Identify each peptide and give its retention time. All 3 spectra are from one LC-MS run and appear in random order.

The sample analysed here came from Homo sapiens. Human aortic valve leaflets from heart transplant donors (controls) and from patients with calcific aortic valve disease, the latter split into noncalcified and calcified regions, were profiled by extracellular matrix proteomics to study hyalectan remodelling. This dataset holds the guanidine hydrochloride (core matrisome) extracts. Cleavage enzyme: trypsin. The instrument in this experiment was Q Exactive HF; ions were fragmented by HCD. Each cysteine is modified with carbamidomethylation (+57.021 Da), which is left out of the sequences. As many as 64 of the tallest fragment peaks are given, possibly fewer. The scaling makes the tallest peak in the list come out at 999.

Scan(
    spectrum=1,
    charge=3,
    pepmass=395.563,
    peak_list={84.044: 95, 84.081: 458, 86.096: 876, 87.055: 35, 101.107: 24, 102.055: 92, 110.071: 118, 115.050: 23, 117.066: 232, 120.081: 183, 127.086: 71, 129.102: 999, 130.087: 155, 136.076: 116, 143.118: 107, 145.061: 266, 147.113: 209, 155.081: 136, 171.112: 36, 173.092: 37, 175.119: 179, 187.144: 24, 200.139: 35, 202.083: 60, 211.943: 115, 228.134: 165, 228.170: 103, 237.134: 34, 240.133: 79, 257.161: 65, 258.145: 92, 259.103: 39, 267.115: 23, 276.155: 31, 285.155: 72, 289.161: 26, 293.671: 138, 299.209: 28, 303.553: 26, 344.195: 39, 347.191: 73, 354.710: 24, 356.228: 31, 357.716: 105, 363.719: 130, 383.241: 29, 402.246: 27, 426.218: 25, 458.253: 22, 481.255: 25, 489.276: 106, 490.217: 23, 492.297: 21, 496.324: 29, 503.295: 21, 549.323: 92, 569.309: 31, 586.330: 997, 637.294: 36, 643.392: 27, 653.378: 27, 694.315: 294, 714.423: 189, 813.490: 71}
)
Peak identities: y1 at 175.119, y5 at 489.276, y6 at 586.330, y6++ at 293.671, y7 at 714.423, y7++ at 357.716, y8 at 813.490, y10++ at 492.297, y12++ at 549.323, b2 at 145.061, b3 at 202.083, b4 at 259.103, y6-NH3 at 569.309, y6-NH3++ at 285.155, a2 at 117.066, int GG-CO at 87.055, int GG at 115.050, int PG-CO at 127.086, int GL-CO at 143.118, int PG at 155.081, int GL at 171.112, int GGL at 228.134, int VK at 228.170, int GSL-H2O at 240.133, int GSL at 258.145, Imm-K-NH3 at 84.081, Imm-L/I at 86.096, Imm-K at 101.107
Sequences that fit:
1. SGGGLVKPGGSLR (confidence 0.99)
Eluted at 15.6 min

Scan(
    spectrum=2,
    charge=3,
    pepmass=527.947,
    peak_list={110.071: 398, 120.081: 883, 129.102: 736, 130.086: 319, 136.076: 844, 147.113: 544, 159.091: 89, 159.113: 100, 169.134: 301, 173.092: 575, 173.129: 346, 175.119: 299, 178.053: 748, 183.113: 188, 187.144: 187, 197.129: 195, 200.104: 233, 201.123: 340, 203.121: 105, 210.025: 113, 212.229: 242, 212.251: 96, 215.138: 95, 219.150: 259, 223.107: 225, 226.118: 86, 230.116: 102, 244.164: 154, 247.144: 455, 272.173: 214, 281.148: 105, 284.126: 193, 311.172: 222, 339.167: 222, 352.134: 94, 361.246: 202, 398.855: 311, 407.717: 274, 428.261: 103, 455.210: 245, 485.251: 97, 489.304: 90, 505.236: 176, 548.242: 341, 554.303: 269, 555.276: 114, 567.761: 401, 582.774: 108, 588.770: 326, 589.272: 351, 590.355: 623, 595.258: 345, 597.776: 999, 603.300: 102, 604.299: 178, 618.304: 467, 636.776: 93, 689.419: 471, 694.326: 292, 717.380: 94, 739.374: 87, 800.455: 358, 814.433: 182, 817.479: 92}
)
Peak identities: y1 at 147.113, y3 at 361.246, y4 at 489.304, y5 at 590.355, y6 at 689.419, y7 at 817.479, b5 at 595.258, b6 at 694.326, y1-H2O at 129.102, y1-NH3 at 130.086, y7-NH3 at 800.455, b2-H2O at 226.118, int YGM at 352.134, Imm-Y at 136.076
Sequences that fit:
1. N[Deamidated]KYGMVAQVTQTLK (confidence 0.95)
Eluted at 50.9 min

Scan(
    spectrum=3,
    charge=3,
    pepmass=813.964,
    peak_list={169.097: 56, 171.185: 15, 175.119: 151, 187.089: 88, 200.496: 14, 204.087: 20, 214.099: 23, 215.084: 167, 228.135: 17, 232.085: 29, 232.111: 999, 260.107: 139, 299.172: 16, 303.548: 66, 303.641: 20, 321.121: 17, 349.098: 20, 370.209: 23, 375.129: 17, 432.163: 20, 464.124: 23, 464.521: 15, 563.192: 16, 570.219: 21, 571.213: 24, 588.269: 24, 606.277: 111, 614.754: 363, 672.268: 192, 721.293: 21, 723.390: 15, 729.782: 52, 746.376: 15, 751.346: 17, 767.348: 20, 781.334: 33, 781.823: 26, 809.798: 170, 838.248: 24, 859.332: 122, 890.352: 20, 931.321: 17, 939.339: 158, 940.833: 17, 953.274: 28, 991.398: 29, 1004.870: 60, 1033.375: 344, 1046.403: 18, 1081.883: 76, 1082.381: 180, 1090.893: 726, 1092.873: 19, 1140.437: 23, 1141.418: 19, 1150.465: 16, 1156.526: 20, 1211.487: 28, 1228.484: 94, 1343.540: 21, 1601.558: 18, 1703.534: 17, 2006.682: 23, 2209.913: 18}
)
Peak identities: y1 at 175.119, y4 at 606.277, y4++ at 303.641, y5 at 721.293, y10 at 1228.484, y10++ at 614.754, y11 at 1343.540, y11++ at 672.268, y12++ at 729.782, y13++ at 809.798, y14++ at 859.332, y15++ at 939.339, y16++ at 1004.870, y17++ at 1033.375, y18++ at 1090.893, y19++ at 1140.437, b2 at 260.107, b3 at 375.129, b4 at 432.163, b5 at 563.192, y4-H2O at 588.269, y7-NH3 at 890.352, y8-NH3 at 991.398, y10-NH3 at 1211.487, y13-NH3 at 1601.558, y18-H2O++ at 1081.883, y18-NH3++ at 1082.381, a2 at 232.111, int GMC at 349.098, int N[Deamidated]GMC at 464.124
Sequences that fit:
1. CVN[Deamidated]GMCVCDDGYTGEDCRDR (confidence 0.99)
Eluted at 31.3 min